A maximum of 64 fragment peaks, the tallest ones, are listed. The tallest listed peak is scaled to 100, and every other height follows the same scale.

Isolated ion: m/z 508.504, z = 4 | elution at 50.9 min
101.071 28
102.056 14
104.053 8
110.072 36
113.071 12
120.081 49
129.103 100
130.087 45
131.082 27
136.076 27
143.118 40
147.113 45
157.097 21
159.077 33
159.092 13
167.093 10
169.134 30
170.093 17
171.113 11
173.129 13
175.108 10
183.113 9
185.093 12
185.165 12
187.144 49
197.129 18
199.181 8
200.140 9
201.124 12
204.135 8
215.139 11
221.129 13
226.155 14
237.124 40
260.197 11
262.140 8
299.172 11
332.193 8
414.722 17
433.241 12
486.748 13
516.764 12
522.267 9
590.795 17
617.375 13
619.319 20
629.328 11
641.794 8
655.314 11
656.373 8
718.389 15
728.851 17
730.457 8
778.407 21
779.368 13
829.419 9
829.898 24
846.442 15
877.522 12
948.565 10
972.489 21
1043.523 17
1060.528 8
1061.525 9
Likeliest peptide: TGTITTFEHAH(cam)NMRVMK (prob. 0.90)
Modifications: carbamidomethylation on H11 | Chemical formula: C86H139N27O26S2 | Calculated monoisotopic mass: 2029.9826 Da | Share of listed intensity explained: 44% | Bonds covered: 10 of 16 | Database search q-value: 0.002 | Protein: Elongation factor 2 (Eef2, P58252) | Species: Mus musculus | Order not shown by the fragments: T1-G2, T3-I4, N12-M16
Fragment annotation:
immonium E: 102.056
immonium M: 104.053
immonium H: 110.072
immonium F: 120.081
y1-18: 129.103
y1-17: 130.087
a2: 131.082
y1: 147.113
b2: 159.077
y7(2+): 486.748
y8(2+): 522.267
y9(2+): 590.795
y10(2+): 655.314
y11(2+): 728.851
y6: 778.407
y12(2+): 779.368
y13(2+): 829.898
y7: 972.489
y8: 1043.523

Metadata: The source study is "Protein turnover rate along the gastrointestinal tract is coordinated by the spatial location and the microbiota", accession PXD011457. The sample derives from Mus musculus. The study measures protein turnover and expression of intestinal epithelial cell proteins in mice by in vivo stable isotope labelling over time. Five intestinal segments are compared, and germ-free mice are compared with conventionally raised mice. Sample details: fraction: SAX fraction pH 11. The enzyme used for digestion was trypsin. Note that fragmentation was by HCD.